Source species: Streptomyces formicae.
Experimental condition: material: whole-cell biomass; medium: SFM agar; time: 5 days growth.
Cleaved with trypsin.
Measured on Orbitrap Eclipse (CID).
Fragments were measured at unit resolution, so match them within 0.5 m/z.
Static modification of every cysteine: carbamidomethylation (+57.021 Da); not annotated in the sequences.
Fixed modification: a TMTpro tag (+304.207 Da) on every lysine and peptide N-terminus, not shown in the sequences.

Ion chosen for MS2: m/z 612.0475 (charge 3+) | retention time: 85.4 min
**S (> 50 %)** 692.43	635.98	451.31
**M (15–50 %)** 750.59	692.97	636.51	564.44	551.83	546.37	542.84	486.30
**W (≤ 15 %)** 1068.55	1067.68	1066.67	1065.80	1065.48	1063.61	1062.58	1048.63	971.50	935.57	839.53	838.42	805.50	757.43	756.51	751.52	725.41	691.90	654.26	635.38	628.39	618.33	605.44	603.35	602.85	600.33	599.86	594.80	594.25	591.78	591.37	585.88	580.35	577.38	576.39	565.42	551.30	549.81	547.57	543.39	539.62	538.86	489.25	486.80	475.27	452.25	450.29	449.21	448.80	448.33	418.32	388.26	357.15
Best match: AVAPLSAGIDALK - confident, 99%
Modifications: only the fixed ones
Theoretical neutral mass: 1833.1221 Da
Precursor error: -0.8 ppm
Intensity explained: 65%
Bonds covered: 8 of 12
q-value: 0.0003
Species: Streptomyces formicae
Order not shown by the fragments: A1-V2, P4-L5, S6-G8
Annotated peaks: 451.31 y1, 564.44 y2, 635.38 y3, 750.59 y4, 475.27 b2, 546.37 b3, 756.51 b5, 971.50 b8, 486.30 b8^2, 542.84 b9^2, 600.33 b10^2, 635.98 b11^2, 692.43 b12^2, 1066.67 b9-H2O, 452.25 y1 M+1, 547.57 b3 M+1, 565.42 y2 M+1, 751.52 y4 M+1, 757.43 b5 M+1